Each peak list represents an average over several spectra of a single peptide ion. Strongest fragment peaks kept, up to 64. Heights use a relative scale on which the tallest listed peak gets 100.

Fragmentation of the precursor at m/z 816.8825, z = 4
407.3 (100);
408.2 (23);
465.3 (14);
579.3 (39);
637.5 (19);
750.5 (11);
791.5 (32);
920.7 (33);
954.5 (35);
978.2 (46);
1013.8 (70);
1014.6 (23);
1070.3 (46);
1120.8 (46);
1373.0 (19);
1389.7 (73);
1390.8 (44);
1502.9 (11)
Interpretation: NEYLAGDDFTLADLSHLPNSHYIVN[Deamidated]SSDR
P(correct): 90%
Could also be: -
Elemental formula: C142H210N38O51
Calculated mass: 3263.5007 Da
Matched intensity: 90%
Bond coverage: 12 of 28
Fragment assignments:
407.3: b3
408.2: b3 isotope
579.3: y5
791.5: y7
920.7: y16^2
954.5: y8
978.2: y17^2
1013.8: y18^2
1070.3: y19^2
1120.8: y20^2
1373.0: y25^2
1389.7: y12
1390.8: y12 isotope
1502.9: y13

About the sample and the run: Source species: Zea mays. Fragment ions were generated by HCD. The fragment scans are low resolution (about ±0.5 m/z).